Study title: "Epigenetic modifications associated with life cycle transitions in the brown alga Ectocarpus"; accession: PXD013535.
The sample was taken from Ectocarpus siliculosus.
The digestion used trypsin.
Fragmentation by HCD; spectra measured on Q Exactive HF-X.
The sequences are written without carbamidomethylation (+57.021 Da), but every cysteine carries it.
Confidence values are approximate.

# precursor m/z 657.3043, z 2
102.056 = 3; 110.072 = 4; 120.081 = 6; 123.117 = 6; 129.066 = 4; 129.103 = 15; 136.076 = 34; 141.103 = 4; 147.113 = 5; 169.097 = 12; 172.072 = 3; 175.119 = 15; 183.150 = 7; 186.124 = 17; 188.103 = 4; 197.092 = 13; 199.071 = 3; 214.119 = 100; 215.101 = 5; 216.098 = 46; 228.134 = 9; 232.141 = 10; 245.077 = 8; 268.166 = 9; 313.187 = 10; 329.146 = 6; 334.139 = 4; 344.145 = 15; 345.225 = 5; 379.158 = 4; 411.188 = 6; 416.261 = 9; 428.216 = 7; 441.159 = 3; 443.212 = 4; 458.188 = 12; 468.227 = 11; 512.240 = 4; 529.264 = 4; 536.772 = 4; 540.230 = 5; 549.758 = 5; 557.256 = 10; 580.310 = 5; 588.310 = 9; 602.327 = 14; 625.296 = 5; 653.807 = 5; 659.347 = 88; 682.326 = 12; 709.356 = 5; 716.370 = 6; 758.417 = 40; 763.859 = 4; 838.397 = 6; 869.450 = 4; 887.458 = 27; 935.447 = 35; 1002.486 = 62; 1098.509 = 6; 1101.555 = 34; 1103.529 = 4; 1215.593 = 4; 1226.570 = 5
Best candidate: TNYPEEYLER 99%
PTMs: none; Molecular formula: C58H84N14O21; Precursor error: +0.4 ppm; Share of listed intensity explained: 22%; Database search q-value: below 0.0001; Neutral mass: 1312.594 Da; Stretches of unproven order: T1-N2, Y7-E9
Identified fragments:
mz,ion
175.119,y1
580.310,y4
709.356,y5
838.397,y6
935.447,y7
468.227,y7^2
1098.509,y8
549.758,y8^2
216.098,b2
379.158,b3
411.188,y6-NH3^2
199.071,b2-NH3
188.103,a2
102.056,Imm-E
136.076,Imm-Y